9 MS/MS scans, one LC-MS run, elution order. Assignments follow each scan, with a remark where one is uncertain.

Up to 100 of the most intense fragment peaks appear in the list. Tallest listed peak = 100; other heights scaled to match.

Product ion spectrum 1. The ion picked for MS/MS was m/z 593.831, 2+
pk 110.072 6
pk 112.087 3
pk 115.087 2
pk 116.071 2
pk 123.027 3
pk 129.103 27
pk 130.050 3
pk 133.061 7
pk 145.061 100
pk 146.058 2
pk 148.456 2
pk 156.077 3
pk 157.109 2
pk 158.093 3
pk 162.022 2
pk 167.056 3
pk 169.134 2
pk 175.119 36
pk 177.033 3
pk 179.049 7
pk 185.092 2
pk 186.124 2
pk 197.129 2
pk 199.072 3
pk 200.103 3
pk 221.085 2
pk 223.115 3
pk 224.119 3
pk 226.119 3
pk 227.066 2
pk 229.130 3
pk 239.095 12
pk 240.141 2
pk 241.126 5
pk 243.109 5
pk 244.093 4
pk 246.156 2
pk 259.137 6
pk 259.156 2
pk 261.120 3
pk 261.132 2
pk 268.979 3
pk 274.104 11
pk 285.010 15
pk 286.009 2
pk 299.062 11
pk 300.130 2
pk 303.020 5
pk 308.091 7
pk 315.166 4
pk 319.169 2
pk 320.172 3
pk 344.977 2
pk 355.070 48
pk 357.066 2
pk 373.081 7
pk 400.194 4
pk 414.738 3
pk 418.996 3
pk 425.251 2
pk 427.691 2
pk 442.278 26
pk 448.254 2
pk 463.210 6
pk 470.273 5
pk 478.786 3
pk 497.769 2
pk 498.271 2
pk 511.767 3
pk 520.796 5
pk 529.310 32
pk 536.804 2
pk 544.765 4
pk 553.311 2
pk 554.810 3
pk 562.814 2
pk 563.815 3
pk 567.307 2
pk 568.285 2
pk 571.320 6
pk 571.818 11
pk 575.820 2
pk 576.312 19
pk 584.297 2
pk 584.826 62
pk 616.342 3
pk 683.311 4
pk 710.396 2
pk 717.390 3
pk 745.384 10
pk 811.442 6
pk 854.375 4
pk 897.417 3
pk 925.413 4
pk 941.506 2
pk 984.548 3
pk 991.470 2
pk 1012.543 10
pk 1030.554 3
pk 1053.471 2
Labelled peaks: 175.119 is y1 +R | 246.156 is y2 +A | 442.278 is y4 +PV | 571.320 is y5 +E | 414.738 is y7²⁺ +TR | 478.786 is y8²⁺ +K | 529.310 is y9²⁺ +T | 616.342 is b5 | 745.384 is b6 +E | 941.506 is b8 +PV | 1012.543 is b9 +A | 157.109 is y1-H2O | 158.093 is y1-NH3 | 229.130 is y2-NH3 | 425.251 is y4-NH3 | 553.311 is y5-H2O | 710.396 is y6-NH3 | 811.442 is y7-NH3 | 470.273 is y8-NH3²⁺ | 520.796 is y9-NH3²⁺ | 497.769 is b9-H2O²⁺ | 717.390 is a6 | 984.548 is a9 | 584.826 is parent-H2O²⁺ | 112.087 is Imm-R-NH3
First choice: ETKTREPVAR (confident, 99%)
Modified residues: none; Bond coverage: 7 of 9; Protein: TLC domain-containing protein 2 (Tlcd2, Q8VC26); Residues: 239-248; Neutral mass: 1185.647 Da

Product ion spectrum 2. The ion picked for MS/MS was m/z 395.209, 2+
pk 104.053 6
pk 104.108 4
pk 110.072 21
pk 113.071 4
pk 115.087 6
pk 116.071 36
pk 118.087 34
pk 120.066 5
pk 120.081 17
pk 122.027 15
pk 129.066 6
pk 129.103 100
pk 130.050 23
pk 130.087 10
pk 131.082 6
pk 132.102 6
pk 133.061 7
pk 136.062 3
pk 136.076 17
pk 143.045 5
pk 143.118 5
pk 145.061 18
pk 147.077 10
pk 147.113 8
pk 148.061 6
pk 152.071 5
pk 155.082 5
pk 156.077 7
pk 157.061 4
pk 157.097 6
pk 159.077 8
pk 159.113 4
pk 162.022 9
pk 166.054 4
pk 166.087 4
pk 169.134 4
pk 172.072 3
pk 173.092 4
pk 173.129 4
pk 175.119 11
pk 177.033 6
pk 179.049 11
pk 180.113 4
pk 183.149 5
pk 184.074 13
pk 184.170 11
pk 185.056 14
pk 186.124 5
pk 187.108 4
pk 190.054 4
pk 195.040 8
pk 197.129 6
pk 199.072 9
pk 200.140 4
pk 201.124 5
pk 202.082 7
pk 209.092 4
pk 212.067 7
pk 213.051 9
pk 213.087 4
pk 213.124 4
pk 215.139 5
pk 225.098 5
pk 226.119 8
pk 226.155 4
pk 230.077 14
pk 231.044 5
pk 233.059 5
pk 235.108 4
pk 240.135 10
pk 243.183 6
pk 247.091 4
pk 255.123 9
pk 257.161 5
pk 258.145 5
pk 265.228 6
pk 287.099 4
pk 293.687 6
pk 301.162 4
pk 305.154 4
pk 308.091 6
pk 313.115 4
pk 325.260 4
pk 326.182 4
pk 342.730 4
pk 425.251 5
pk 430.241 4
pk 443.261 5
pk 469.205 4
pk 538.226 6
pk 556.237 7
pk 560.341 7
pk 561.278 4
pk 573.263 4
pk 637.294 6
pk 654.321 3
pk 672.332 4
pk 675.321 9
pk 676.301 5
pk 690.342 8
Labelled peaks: 118.087 is y1 +V | 560.341 is y6 | 230.077 is b2 +DN | 287.099 is b3 +G | 573.263 is b6 +AKS | 672.332 is b7 +V | 212.067 is b2-H2O | 213.051 is b2-NH3 | 469.205 is b5-NH3 | 235.108 is b5-NH3²⁺ | 556.237 is b6-NH3 | 654.321 is b7-H2O | 202.082 is a2
First choice: DNGAKSVV (possible, 45%)
Neutral mass: 788.403 Da

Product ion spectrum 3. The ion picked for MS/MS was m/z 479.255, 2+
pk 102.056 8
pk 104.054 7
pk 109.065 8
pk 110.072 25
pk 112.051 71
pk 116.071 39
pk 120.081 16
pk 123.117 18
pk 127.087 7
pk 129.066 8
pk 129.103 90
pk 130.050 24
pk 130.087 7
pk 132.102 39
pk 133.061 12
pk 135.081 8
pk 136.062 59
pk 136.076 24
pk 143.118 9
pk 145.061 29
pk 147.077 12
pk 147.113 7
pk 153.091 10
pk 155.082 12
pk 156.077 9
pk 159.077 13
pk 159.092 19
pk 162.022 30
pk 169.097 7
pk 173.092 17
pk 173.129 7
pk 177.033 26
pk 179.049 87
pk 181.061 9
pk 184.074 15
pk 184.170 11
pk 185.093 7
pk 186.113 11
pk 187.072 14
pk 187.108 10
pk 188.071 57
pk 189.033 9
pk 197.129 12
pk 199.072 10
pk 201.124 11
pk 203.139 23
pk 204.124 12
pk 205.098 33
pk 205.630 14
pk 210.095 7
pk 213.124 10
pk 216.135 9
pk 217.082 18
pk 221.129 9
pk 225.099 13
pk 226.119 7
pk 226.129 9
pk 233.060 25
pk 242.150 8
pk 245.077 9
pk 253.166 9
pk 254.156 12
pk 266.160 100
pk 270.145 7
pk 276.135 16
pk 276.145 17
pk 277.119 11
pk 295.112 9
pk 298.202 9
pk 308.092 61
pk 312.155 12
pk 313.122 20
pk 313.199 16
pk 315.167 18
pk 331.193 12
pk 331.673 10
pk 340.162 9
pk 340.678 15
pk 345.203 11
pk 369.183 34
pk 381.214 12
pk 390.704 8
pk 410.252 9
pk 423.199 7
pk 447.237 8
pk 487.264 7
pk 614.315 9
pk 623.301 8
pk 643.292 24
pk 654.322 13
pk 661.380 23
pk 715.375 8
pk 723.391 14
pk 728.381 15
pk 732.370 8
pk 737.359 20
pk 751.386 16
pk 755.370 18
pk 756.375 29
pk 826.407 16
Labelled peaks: 132.102 is y1 +L | 203.139 is y2 +A | 315.167 is b3 +KGE | 654.322 is b7 | 755.370 is b8 +T | 826.407 is b9 +A | 169.097 is b2-NH3 | 226.119 is b5-H2O²⁺ | 737.359 is b8-H2O | 369.183 is b8-H2O²⁺ | 102.056 is Imm-E
First choice: KGEPGGQTAL (likely, 80%)
Neutral mass: 956.495 Da

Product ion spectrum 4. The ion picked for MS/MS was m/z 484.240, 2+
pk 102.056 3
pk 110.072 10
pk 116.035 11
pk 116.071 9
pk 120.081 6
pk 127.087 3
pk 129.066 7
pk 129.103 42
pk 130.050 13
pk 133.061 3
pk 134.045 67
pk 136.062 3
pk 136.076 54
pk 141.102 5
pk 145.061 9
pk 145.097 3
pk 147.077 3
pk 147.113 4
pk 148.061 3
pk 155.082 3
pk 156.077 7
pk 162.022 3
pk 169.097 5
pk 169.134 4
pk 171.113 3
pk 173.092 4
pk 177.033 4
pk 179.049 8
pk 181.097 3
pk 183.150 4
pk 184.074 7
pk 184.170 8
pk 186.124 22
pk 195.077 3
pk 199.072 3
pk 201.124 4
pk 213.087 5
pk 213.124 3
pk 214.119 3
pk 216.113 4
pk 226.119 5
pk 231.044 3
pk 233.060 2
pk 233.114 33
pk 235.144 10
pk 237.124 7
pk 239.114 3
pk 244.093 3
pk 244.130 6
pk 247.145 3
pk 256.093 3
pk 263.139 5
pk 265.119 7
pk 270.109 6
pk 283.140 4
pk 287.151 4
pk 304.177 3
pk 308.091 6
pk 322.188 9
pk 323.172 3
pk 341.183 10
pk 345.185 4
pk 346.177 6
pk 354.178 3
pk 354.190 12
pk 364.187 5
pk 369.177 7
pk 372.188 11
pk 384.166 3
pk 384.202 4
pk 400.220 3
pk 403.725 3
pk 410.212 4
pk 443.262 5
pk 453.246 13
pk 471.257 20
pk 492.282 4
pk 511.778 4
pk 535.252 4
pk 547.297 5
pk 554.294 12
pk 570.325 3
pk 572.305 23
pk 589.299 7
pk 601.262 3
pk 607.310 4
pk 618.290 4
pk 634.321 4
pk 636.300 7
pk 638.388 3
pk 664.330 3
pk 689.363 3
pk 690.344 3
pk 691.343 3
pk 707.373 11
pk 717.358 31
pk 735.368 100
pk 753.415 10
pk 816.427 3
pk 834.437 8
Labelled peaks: 134.045 is y1 +D | 233.114 is y2 +V | 129.066 is b2 +AG | 244.093 is b3 +D | 372.188 is b4 +K | 471.257 is b5 +V | 572.305 is b6 +T | 735.368 is b7 +Y | 834.437 is b8 +V | 116.035 is y1-H2O | 354.178 is b4-H2O | 453.246 is b5-H2O | 554.294 is b6-H2O | 717.358 is b7-H2O | 816.427 is b8-H2O | 443.262 is a5 | 707.373 is a7 | 201.124 is VT internal | 235.144 is YV-CO internal | 237.124 is TY-CO internal | 244.130 is DK internal | 263.139 is YV internal | 265.119 is TY internal | 346.177 is VTY-H2O internal | 364.187 is VTY internal | 400.220 is GDKV internal | 492.282 is KVTY internal | 136.076 is Imm-Y
First choice: AGDKVTYVD (probable, 95%)
Modified residues: none; Bond coverage: 7 of 8; Neutral mass: 966.465 Da

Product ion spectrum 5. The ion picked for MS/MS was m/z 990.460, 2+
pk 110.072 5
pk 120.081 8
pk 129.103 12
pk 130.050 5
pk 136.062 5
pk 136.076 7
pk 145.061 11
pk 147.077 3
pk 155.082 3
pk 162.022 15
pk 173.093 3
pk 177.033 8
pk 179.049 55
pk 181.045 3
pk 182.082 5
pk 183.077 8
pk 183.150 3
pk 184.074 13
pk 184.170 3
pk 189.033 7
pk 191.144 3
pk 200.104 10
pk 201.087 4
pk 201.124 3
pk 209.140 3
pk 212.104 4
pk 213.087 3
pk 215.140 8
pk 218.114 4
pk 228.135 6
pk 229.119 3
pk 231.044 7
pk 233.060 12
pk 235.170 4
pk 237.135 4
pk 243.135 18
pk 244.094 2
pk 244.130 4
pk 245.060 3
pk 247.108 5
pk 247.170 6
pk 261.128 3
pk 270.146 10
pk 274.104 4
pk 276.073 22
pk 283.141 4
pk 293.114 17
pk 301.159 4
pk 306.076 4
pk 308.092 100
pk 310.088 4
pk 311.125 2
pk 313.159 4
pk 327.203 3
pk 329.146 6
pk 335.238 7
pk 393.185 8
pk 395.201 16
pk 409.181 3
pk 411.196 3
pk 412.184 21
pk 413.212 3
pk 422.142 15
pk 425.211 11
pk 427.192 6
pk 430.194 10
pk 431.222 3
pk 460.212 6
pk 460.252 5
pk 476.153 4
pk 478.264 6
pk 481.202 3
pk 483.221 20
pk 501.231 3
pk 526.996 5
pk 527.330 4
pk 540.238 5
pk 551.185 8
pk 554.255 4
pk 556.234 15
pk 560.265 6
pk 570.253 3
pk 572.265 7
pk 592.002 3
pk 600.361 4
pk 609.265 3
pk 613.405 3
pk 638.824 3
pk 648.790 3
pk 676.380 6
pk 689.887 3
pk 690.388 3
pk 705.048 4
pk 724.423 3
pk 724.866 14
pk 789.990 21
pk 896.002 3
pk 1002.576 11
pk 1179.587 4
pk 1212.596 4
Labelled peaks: 182.082 is y1 +Y | 311.125 is y2 +E | 130.050 is b1 +[+42.0106]-S | 201.087 is b2 +A | 329.146 is b3 +Q | 430.194 is b4 +T | 501.231 is b5 +A | 293.114 is y2-H2O | 183.077 is b2-H2O | 412.184 is b4-H2O | 483.221 is b5-H2O | 570.253 is b6-H2O | 173.093 is a2 | 136.076 is Imm-Y
First choice: [+42.0106]-SAQTASGPTEDQVEILEY (probable, 90%)
Modified residues: acetylation on the N-terminus; Bond coverage: 7 of 17; Protein: Homeodomain-only protein (Hopx, Q8R1H0); Residues: 2-19; Neutral mass: 1978.905 Da

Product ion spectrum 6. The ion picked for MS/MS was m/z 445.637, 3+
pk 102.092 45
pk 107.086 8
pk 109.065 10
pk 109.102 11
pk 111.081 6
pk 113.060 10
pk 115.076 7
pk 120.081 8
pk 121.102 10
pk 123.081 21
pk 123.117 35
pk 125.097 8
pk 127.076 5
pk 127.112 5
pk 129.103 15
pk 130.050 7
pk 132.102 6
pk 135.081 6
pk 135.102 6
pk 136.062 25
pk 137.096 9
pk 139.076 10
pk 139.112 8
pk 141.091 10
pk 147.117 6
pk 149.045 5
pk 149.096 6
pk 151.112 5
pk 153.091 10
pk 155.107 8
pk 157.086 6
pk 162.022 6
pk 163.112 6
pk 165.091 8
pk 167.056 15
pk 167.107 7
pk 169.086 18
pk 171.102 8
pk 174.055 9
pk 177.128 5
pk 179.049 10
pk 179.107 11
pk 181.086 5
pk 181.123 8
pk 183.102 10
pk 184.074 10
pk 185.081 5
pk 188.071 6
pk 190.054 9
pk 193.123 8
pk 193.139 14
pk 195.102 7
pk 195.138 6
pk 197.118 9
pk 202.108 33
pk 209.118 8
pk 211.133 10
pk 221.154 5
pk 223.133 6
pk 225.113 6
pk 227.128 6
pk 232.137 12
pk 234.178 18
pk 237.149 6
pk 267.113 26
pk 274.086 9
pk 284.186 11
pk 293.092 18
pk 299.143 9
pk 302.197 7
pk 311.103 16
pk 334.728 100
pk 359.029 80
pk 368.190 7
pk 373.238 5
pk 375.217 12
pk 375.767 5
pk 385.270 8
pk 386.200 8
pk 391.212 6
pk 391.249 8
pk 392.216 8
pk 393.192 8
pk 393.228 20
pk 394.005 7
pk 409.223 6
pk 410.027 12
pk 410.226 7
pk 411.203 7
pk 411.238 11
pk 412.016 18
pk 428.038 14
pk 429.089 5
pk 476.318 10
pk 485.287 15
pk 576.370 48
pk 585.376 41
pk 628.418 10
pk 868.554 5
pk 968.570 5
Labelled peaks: none
First choice: no confident match
Neutral mass: 1333.889 Da

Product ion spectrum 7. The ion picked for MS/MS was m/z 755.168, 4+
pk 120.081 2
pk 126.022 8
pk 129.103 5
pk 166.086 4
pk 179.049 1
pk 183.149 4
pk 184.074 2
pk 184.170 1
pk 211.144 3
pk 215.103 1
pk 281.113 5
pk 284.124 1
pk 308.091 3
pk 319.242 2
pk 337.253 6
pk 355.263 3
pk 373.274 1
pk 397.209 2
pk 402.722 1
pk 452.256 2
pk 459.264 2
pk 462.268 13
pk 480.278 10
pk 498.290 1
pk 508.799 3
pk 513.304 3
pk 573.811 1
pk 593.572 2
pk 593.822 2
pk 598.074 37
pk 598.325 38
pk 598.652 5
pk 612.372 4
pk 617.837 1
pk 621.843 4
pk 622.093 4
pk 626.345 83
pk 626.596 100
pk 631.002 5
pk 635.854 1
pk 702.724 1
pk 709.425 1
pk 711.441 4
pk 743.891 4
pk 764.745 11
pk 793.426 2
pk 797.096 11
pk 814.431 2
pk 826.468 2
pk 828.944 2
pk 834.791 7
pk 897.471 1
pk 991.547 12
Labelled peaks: none
First choice: unassigned
Neutral mass: 3016.643 Da

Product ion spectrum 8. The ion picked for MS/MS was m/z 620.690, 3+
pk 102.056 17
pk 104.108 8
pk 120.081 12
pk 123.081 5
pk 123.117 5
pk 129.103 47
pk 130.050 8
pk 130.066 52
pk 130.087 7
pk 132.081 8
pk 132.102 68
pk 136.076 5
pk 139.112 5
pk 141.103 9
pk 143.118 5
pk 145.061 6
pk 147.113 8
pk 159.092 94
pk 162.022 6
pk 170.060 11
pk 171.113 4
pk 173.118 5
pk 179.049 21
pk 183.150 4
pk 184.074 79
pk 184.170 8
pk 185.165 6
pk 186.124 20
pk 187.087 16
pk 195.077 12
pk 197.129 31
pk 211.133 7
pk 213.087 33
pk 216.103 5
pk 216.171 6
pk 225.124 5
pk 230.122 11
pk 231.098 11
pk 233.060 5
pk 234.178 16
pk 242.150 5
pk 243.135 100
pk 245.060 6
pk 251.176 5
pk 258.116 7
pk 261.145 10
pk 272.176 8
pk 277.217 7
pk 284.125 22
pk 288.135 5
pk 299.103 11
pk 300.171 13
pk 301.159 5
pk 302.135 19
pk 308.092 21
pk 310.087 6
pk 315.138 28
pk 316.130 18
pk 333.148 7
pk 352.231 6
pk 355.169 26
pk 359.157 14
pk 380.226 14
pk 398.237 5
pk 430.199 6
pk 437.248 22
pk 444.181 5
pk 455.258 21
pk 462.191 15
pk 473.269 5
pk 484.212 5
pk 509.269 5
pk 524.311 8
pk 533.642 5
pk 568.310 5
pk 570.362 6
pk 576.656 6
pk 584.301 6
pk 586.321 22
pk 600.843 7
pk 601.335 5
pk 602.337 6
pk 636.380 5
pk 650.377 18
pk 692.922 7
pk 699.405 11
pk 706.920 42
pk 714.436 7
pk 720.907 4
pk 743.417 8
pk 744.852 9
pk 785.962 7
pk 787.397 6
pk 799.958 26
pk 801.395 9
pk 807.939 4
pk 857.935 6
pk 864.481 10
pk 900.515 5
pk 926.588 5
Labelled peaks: none
First choice: not identified
Neutral mass: 1859.048 Da

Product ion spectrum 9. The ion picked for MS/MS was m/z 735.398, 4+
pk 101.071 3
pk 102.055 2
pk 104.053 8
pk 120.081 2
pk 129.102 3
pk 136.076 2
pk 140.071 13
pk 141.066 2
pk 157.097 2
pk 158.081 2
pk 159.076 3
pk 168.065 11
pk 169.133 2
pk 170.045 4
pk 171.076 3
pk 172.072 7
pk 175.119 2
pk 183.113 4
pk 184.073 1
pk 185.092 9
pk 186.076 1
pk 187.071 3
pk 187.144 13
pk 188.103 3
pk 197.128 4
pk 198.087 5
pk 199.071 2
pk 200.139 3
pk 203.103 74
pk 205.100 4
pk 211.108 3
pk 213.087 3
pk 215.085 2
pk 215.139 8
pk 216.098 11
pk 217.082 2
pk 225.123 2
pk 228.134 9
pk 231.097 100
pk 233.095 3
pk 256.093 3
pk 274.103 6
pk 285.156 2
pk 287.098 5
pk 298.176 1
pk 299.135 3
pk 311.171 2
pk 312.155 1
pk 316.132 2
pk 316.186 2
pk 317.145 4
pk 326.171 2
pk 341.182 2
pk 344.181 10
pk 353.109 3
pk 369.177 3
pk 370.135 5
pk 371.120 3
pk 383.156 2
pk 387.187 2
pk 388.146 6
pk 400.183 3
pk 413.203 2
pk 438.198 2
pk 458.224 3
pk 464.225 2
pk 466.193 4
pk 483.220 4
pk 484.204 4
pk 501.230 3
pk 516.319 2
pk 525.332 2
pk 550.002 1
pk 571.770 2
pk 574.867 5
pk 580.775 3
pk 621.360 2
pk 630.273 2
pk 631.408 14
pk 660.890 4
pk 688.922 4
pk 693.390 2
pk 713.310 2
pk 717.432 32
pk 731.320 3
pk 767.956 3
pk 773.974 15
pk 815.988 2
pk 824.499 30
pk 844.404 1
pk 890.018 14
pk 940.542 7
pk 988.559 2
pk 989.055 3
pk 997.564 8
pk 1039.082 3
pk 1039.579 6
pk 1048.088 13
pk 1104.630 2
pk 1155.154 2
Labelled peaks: none
First choice: no reliable match
Neutral mass: 2937.563 Da

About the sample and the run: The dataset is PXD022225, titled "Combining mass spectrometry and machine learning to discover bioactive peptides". The sample is from Mus musculus. No protease step here; the peptides were measured undigested. MS/MS fragmentation: HCD.